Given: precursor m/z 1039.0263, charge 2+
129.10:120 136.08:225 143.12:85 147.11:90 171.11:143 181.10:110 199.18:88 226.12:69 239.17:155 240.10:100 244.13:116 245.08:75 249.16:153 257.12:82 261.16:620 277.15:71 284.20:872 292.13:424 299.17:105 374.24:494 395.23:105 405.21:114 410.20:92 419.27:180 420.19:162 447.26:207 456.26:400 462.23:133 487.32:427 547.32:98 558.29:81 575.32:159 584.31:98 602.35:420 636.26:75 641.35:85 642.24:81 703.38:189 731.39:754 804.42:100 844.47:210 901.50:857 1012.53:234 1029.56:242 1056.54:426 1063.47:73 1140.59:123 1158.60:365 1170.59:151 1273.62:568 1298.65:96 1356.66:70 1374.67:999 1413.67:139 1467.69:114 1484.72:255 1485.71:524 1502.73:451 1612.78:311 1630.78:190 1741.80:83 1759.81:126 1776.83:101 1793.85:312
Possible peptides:
* GLIYQQTDEQGIEDLLNK, 0.99
Modified residues: none; Chemical formula: C90H145N23O33; Calculated mass: 2076.0375 Da; Mass error: +0.3 ppm; Matched intensity: 82%; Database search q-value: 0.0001; Protein: Tyrosine--tRNA ligase (tyrS, Q99TD5); Protein positions: 13-30
Peak annotations:
129.10 120 y1-H2O
136.08 225 imm. Y
143.12 85 a2
147.11 90 y1
171.11 143 b2
181.10 110 ?
199.18 88 ?
226.12 69 ?
239.17 155 ?
240.10 100 ?
244.13 116 y2-NH3
245.08 75 internal-DE
249.16 153 internal-IY-CO
257.12 82 internal-QQ
261.16 620 y2
277.15 71 internal-IY
284.20 872 b3
292.13 424 internal-YQ
299.17 105 internal-QGI
374.24 494 y3
395.23 105 ?
405.21 114 internal-IYQ
410.20 92 ?
419.27 180 a4
420.19 162 internal-YQQ
447.26 207 b4
456.26 400 ?
462.23 133 ?
487.32 427 y4
547.32 98 a5
558.29 81 b5-NH3
575.32 159 b5
584.31 98 ?
602.35 420 y5
636.26 75 ?
641.35 85 ?
642.24 81 ?
703.38 189 b6
731.39 754 y6
804.42 100 b7
844.47 210 y7
901.50 857 y8
1012.53 234 y9-NH3
1029.56 242 y9
1056.54 426 ?
1063.47 73 ?
1140.59 123 y10-H2O
1158.60 365 y10
1170.59 151 ?
1273.62 568 y11
1298.65 96 ?
1356.66 70 y12-H2O
1374.67 999 y12
1413.67 139 ?
1467.69 114 ?
1484.72 255 y13-H2O
1485.71 524 y13-NH3
1502.73 451 y13
1612.78 311 y14-H2O
1630.78 190 y14
1741.80 83 ?
1759.81 126 ?
1776.83 101 y15-NH3
1793.85 312 y15

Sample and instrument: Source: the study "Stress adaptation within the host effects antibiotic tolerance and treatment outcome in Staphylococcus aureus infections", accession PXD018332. The sample originates from Staphylococcus aureus. Experimental condition: extract: insoluble protein fraction, trypsin digest. The digesting enzyme was trypsin. Spectrometer: Q Exactive.